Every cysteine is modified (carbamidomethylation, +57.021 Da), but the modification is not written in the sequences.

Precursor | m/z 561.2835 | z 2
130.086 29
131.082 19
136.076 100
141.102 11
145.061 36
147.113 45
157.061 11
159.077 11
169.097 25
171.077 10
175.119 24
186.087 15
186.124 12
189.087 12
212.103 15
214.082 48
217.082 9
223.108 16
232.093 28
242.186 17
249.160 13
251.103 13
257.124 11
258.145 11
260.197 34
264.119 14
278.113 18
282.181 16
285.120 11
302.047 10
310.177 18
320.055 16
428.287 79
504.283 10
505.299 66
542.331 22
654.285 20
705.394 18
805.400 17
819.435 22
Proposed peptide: SGSANYNPALK
Estimated probability: 0.99
Also possible: none found
PTMs: none
Chemical formula: C48H76N14O17
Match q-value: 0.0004
Measured neutral mass: 1120.552 Da
Peptide ends: one end was not made by the enzyme
Order taken from the database: S1-G2, P8-A9
Annotation:
| m/z | ion |
|---|---|
| 147.113 | y_1 |
| 260.197 | y_2 |
| 428.287 | y_4 |
| 542.331 | y_5 |
| 705.394 | y_6 |
| 819.435 | y_7 |
| 145.061 | b_2 |
| 232.093 | b_3 |
| 130.086 | y_1-NH3 |
| 242.186 | y_2-H2O |
| 214.082 | b_3-H2O |
| 285.120 | b_4-H2O |
| 131.082 | SA-CO internal |
| 141.102 | PA-CO internal |
| 159.077 | SA internal |
| 169.097 | PA internal |
| 186.087 | AN internal |
| 212.103 | NP internal |
| 278.113 | NY internal |
| 282.181 | PAL internal |
| 136.076 | Y immonium |

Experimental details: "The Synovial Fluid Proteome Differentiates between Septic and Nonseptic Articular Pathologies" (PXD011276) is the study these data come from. In terms of species, the sample is from Equus caballus. Conditions of this sample: material: synovial fluid; health: osteochondrosis; extract: ProteoMiner low-abundance protein enrichment, on-bead tryptic digest. Proteolysis was carried out with trypsin. Run on Q Exactive.